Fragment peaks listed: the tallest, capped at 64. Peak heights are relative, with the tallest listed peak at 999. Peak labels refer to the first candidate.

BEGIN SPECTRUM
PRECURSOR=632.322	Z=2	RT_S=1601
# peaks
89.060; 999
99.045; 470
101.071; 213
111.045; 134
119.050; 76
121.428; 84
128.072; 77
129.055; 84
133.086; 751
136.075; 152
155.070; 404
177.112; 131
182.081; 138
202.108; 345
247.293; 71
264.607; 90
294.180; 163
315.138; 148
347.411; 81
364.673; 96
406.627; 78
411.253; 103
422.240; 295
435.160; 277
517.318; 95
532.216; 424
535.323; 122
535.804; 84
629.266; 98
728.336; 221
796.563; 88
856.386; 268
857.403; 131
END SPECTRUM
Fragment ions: y1 182.081, b4 435.160, b5 532.216, b6 629.266, b6^2+ 315.138, b7 728.336, b7^2+ 364.673, b8 856.386, PPV internal 294.180, PPVQ internal 422.240, PPVQI internal 535.323, immonium Q 101.071, immonium Y 136.075
Candidate sequences:
* (pyro)-QHADPPVQILY (near certain)
Calculated monoisotopic mass: 1262.6295 Da; Explained intensity: 37%; Cleavages seen: 6 of 10; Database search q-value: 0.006; Observed mass: 1262.629 Da

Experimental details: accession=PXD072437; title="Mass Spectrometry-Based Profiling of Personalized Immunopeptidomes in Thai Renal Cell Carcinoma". The sample was prepared from Homo sapiens. Recorded for this sample: material: kidney tumour tissue; clinical group: renal cell carcinoma; extract: HLA class I immunopeptides (W6/32 immunoprecipitation); fraction: 4. No digest: the peptides were measured without adding a protease. Acquisition instrument: Q Exactive HF.